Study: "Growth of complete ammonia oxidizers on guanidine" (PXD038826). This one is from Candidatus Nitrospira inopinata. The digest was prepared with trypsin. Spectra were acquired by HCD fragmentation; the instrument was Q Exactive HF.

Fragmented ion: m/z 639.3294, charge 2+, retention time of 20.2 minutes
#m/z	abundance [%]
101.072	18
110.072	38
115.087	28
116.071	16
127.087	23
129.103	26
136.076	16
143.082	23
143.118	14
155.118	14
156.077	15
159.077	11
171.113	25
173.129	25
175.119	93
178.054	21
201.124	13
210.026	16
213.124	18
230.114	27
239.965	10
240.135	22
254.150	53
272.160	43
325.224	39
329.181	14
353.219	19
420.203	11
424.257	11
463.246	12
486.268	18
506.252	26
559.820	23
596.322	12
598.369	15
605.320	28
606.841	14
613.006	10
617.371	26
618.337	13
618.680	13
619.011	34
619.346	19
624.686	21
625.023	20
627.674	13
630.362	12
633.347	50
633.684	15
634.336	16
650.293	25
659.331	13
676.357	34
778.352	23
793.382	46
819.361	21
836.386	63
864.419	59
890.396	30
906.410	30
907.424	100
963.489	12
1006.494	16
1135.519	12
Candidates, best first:
#1 LGTVAC[+57.0215]AVC[+57.0215]K[+43.0058]R (prob. 0.90)
Mods: carbamidomethylation on C6, carbamidomethylation on C9 and carbamylation on K10 | Formula: C51H92N18O16S2 | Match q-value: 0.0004 | Organism: Candidatus Nitrospira | Measured neutral mass: 1276.644 Da
Fragment assignments:
y1 175.119
y3 506.252
y4 605.320
y5 676.357
y6 836.386
y7 907.424
y8 1006.494
b2 171.113
b3 272.160
y5-NH3 659.331
y6-NH3 819.361
y7-NH3 890.396
b3-H2O 254.150
b4-H2O 353.219
b5-H2O 424.257
a2 143.118
int. GTVA 329.181